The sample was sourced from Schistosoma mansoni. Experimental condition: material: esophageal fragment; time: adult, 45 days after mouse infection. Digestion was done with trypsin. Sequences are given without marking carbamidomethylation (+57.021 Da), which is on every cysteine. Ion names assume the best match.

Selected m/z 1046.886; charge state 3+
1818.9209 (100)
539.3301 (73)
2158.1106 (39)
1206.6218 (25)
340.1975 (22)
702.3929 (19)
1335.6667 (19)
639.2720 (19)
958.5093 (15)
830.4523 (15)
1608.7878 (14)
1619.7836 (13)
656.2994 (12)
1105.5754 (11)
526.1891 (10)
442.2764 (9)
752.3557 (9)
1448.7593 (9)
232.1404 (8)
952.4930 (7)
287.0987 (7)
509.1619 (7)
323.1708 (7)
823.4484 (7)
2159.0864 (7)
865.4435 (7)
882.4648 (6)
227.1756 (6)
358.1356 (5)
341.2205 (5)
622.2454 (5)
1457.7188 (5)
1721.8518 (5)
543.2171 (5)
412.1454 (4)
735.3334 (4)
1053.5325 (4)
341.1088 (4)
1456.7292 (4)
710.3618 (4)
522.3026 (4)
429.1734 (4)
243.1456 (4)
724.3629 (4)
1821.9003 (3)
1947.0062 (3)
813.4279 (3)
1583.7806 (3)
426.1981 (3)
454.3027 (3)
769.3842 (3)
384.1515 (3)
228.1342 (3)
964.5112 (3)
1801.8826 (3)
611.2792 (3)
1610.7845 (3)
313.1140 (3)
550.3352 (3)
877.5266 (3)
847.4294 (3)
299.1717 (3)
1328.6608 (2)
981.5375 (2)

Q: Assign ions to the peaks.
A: 232.1404 y2 | 442.2764 y4 | 539.3301 y5 | 702.3929 y6 | 830.4523 y7 | 958.5093 y8 | 1105.5754 y9 | 1206.6218 y10 | 1335.6667 y11 | 1448.7593 y12 | 1608.7878 y13 | 1721.8518 y14 | 1818.9209 y15 | 1947.0062 y16 | 2158.1106 y18 | 287.0987 b3 | 358.1356 b4 | 429.1734 b5 | 543.2171 b6 | 656.2994 b7 | 769.3842 b8 | 882.4648 b9 | 981.5375 b10 | 522.3026 y5-NH3 | 813.4279 y7-NH3 | 1801.8826 y15-NH3 | 341.1088 b4-NH3 | 412.1454 b5-NH3 | 526.1891 b6-NH3 | 639.2720 b7-NH3 | 752.3557 b8-NH3 | 865.4435 b9-NH3 | 964.5112 b10-NH3 | 227.1756 internal-IL | 228.1342 internal-NI | 243.1456 internal-NK | 299.1717 internal-ANI | 340.1975 internal-PNK | 341.2205 internal-NIL | 454.3027 internal-NILL | 550.3352 internal-PNKPL | 710.3618 internal-PNKPLC

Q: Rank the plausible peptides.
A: NGDAANILLVPNKPLCLETFQQYPPLGR (confident, 99%)

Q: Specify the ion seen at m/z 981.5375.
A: The ion b10 accounts for m/z 981.5375: the first 10 residues (NGDAANILLV), charge 1+.

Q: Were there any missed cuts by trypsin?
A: No missed sites.

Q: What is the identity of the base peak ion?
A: The identity of the m/z 1818.9209 peak is y15: the last 15 residues (PLCLETFQQYPPLGR), charge 1+.